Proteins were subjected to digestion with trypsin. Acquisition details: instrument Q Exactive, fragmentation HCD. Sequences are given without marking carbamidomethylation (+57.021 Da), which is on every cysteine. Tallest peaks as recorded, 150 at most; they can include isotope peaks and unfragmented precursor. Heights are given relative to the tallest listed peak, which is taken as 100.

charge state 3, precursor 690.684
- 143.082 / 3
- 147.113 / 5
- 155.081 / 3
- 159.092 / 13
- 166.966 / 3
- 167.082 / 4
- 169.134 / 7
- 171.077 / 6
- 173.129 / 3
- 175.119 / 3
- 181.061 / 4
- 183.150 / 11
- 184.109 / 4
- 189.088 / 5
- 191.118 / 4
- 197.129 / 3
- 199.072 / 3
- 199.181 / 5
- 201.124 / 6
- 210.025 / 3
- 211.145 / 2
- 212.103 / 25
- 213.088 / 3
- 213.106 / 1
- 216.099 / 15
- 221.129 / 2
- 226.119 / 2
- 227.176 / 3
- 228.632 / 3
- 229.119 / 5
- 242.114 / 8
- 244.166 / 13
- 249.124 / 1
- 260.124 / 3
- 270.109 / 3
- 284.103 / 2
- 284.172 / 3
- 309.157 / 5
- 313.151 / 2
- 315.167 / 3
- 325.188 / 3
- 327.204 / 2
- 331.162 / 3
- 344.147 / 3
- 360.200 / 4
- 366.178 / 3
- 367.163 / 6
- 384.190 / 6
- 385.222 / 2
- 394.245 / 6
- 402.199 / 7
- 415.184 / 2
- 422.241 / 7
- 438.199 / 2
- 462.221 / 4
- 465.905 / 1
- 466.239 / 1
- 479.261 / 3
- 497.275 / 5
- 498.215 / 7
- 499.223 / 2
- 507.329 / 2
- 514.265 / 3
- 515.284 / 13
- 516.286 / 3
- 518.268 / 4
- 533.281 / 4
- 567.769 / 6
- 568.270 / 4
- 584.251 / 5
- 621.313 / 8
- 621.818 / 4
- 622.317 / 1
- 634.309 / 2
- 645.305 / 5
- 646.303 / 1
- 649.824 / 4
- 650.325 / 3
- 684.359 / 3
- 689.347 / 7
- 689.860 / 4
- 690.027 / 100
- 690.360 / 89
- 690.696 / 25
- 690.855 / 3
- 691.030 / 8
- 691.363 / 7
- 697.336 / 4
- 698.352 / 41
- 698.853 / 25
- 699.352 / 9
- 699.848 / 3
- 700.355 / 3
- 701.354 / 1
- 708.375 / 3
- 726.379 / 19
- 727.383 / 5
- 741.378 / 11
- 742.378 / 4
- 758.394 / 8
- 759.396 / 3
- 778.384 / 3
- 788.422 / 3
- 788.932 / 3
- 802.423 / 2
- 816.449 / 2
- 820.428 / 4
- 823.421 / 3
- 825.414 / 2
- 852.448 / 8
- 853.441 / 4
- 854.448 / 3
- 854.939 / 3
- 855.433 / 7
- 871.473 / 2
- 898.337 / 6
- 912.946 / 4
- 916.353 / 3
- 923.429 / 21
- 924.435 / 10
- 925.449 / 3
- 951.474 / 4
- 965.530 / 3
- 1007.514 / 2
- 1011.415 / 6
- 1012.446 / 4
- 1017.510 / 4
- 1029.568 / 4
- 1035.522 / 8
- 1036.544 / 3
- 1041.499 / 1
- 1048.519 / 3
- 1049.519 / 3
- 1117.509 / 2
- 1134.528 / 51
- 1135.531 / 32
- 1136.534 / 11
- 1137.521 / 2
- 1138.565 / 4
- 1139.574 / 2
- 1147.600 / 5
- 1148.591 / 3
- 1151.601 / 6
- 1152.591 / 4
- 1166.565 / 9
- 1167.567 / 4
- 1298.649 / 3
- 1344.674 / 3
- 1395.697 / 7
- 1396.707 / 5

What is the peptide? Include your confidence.
STAAALPNPIPNPEICYNK
Assignment confidence: almost certain, 99%

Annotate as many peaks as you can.
147.113: y1 | 171.077: b2-18 | 189.088: b2 | 242.114: b3-18 | 260.124: b3 | 309.157: internal-PNP | 313.151: b4-18 | 315.167: internal-TAAA | 325.188: internal-LPN | 327.204: internal-AAAL | 331.162: b4 | 384.190: b5-18 | 402.199: b5 | 422.241: internal-LPNP | 438.199: internal-PNPE | 462.221: y7(2+) | 497.275: b6-18 | 515.284: b6 | 516.286: b6 13C | 567.769: y9(2+) | 568.270: y9(2+) 13C | 584.251: y4 | 697.336: y5 | 708.375: b8-18 | 726.379: b8 | 727.383: b8 13C | 778.384: y13(2+) | 923.429: y7 | 924.435: y7 13C | 1035.522: prec(2+) | 1117.509: y9-17 | 1134.528: y9 | 1135.531: y9 13C | 1136.534: y9 13C2 | 1344.674: y11

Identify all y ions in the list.
y1, y4, y5, y7, y9, y11 and y13.